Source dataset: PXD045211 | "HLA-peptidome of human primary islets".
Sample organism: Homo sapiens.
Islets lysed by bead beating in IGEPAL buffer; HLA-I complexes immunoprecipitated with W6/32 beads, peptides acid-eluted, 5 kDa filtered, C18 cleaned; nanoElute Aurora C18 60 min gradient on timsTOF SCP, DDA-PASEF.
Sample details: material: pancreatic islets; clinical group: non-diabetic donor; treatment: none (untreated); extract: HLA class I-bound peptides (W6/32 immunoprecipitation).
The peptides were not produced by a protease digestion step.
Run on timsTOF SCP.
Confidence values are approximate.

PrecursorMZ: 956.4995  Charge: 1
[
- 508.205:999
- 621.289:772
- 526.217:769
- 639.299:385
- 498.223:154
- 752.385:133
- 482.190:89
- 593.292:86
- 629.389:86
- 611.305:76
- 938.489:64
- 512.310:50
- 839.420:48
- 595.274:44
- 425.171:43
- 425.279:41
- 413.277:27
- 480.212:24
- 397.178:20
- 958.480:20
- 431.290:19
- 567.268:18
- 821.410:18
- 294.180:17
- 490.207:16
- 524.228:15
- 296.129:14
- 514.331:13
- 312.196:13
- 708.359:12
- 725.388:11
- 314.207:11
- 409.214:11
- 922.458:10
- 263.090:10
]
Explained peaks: y4 = 431.290, y6 +PT = 629.389, b4 = 425.171, b5 +T = 526.217, b6 +L = 639.299, b7 +L = 752.385, b8 +S = 839.420, y4-H2O = 413.277, y5-H2O = 514.331, b5-H2O = 508.205, b6-H2O = 621.289, b8-H2O = 821.410, a4 = 397.178, a5 = 498.223, a6 = 611.305, precursor-H2O = 938.489, int PTL-H2O = 294.180, int PTL = 312.196, int LLS = 314.207, int PTLL = 425.279, int PTLLS = 512.310
Top candidate: (pyro)-QTDPTLLSV (prob. 99%)
Elemental formula: C42H69N9O16 | Monoisotopic mass: 955.4862 Da | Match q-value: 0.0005 | Precursor neutral mass: 955.492 Da | Residues the ladder does not order: Q1-D3